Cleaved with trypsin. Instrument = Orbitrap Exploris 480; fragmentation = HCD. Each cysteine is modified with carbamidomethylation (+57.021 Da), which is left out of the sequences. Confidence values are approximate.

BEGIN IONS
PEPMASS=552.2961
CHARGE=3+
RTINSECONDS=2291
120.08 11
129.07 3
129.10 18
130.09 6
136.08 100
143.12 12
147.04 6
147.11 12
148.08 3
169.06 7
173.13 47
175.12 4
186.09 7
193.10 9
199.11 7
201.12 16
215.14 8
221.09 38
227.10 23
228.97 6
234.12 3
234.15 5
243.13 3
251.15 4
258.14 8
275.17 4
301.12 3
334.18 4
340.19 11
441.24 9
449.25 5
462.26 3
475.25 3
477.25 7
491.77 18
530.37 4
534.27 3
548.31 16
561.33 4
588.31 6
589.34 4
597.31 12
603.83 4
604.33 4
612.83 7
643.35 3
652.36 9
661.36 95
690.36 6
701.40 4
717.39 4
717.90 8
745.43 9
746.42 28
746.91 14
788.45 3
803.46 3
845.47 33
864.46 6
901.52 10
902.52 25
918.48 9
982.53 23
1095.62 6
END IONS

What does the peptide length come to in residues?
The peptide is 15 residues long.

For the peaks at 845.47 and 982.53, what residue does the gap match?
The spacing of 137.06 matches histidine (H), whose residue mass is 137.06.

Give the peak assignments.
147.11 y1, 275.17 y3, 845.47 y8, 982.53 y9, 491.77 y9^2, 1095.62 y10, 548.31 y10^2, 612.83 y11^2, 661.36 y12^2, 441.24 y12^3, 717.90 y13^2, 221.09 b2, 334.18 b3, 129.10 y1-18, 130.09 y1-17, 201.12 y2-17, 258.14 y3-17, 603.83 y11-18^2, 652.36 y12-18^2, 193.10 a2, 129.07 internal-GA, 199.11 internal-PE-28, 215.14 internal-EL-28, 227.10 internal-PE, 243.13 internal-EL, 251.15 internal-LH, 340.19 internal-LPE, 477.25 internal-PELH, 136.08 Imm-Y, 604.33 y11-18^2 13C

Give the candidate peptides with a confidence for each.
{"YGLPELHAEELKGAK": "99%"}